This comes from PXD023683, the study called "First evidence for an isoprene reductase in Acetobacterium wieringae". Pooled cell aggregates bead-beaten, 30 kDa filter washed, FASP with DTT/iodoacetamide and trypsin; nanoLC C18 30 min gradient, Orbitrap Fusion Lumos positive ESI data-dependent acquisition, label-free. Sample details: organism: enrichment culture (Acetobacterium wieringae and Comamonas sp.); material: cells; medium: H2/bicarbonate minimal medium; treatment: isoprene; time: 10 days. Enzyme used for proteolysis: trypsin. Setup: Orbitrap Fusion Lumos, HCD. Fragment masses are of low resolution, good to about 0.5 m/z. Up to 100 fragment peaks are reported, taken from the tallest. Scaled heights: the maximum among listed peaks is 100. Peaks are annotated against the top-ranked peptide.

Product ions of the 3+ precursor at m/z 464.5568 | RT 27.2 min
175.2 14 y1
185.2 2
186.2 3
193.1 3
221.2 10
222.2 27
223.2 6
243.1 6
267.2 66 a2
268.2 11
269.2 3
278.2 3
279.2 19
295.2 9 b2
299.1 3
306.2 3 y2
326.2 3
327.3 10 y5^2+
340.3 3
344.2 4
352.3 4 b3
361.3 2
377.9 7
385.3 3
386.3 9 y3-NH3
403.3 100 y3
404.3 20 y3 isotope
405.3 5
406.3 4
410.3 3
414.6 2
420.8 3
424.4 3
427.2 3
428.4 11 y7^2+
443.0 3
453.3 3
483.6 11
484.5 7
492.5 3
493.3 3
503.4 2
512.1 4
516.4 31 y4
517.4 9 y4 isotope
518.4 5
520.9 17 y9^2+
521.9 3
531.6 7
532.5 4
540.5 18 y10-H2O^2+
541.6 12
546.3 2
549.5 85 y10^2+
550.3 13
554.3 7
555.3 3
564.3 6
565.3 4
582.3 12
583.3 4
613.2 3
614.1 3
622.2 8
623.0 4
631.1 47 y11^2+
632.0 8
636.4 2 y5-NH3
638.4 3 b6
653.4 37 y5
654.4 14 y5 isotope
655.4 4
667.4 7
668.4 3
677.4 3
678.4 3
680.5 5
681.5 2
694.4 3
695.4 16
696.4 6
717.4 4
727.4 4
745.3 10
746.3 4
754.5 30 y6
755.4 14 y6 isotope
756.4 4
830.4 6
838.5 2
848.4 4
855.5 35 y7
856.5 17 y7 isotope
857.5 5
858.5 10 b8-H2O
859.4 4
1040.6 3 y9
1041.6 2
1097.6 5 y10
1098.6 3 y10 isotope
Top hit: MYGGQTTHIPMR
Estimated confidence: 0.99
Mods: none
Chemical formula: C59H94N18O17S2
Precursor error: -0.0 ppm
Matched intensity: 62%
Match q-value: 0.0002
Neutral mass: 1390.649 Da
Order not fixed by the main ion series: G4-Q5